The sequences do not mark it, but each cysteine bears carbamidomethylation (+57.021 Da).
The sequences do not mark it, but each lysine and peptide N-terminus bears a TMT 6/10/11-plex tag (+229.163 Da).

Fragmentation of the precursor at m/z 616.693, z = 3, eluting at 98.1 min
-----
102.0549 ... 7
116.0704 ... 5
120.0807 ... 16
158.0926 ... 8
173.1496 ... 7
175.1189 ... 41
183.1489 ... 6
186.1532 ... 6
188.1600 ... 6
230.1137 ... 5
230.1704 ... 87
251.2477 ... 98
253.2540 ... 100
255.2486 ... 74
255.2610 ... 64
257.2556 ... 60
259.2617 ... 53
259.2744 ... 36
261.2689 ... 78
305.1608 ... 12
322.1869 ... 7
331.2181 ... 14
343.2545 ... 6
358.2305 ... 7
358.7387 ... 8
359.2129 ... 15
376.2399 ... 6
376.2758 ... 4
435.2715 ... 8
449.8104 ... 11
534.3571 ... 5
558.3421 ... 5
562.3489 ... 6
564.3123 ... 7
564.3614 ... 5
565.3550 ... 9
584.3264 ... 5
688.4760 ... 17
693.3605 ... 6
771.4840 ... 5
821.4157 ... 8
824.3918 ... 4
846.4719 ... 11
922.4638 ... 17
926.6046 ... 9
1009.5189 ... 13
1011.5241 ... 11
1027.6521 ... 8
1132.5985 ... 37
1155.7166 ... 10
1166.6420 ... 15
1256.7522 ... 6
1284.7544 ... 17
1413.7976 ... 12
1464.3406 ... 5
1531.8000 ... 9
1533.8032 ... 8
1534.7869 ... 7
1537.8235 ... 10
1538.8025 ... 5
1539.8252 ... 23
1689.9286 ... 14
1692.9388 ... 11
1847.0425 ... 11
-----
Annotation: y1 at 175.1189 | y2 at 322.1869 | y3 at 435.2715 | y4 at 564.3123 | y5 at 693.3605 | y6 at 821.4157 | y7 at 922.4638 | y9 at 1132.5985 | b1 at 359.2129 | b2++ at 358.7387 | b4 at 926.6046 | b5 at 1027.6521 | b6 at 1155.7166 | b7 at 1284.7544 | b8 at 1413.7976 | y1-NH3 at 158.0926 | y2-NH3 at 305.1608 | a1 at 331.2181 | a2 at 688.4760 | a7 at 1256.7522 | imm E at 102.0549 | imm F at 120.0807 | intact tag at 230.1704
Best candidate: EKPITQEEIFR [0.99]
Modified residues: only the fixed ones
Monoisotopic mass: 1847.0558 Da
Explained intensity: 31%
Taxon: Mytilus galloprovincialis
Order not shown by the fragments: P3-I4

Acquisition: The sample is from Mytilus galloprovincialis. Proteins were cut into peptides with trypsin. The mass spectrometer was LTQ Orbitrap Elite.